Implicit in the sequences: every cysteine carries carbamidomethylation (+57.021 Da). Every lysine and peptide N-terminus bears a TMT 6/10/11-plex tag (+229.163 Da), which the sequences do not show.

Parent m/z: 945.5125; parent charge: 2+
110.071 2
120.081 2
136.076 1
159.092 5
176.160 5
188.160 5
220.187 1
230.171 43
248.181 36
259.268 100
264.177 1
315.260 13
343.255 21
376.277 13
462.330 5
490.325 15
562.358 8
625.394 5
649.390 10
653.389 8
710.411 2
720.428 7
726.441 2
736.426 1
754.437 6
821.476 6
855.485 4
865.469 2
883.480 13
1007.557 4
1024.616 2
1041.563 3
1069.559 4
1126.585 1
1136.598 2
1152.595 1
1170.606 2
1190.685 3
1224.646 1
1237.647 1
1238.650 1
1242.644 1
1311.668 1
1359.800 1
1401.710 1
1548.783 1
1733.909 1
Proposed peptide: LFYTEWTASWK - firm, 99%
Modified residues: only the fixed ones
Formula: C87[13C]8H134N16[15N]2O22
Monoisotopic mass: 1889.0129 Da
Precursor error: -1.3 ppm
Bond coverage: 10 of 10
Protein match: Uncharacterized FAD-linked oxidoreductase YvdP (yvdP, O06997)
Taxon: Bacillus subtilis
Neutral mass: 1889.010 Da
Cleavage: one end was not made by the enzyme
Residues whose order the peaks leave open: none
Fragment annotation:
376.28  y1
562.36  y2
649.39  y3
720.43  y4
821.48  y5
1007.56  y6
1136.60  y7
1237.65  y8
343.26  b1
490.33  b2
653.39  b3
754.44  b4
883.48  b5
1069.56  b6
1170.61  b7
736.43  b4-H2O
865.47  b5-H2O
1152.60  b7-H2O
315.26  a1
462.33  a2
625.39  a3
726.44  a4
855.49  a5
1041.56  a6
120.08  F immonium
136.08  Y immonium
159.09  W immonium
230.17  tag ion
1238.65  y8+i

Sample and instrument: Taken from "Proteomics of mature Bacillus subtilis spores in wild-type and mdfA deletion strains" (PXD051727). The sample under study is from Bacillus subtilis PY79. Recorded for this sample: strain: PY79; material: mature spores; extract: high pH reversed-phase peptide fraction; fraction: 8. Proteins were subjected to digestion with trypsin. Data acquired on Orbitrap Fusion.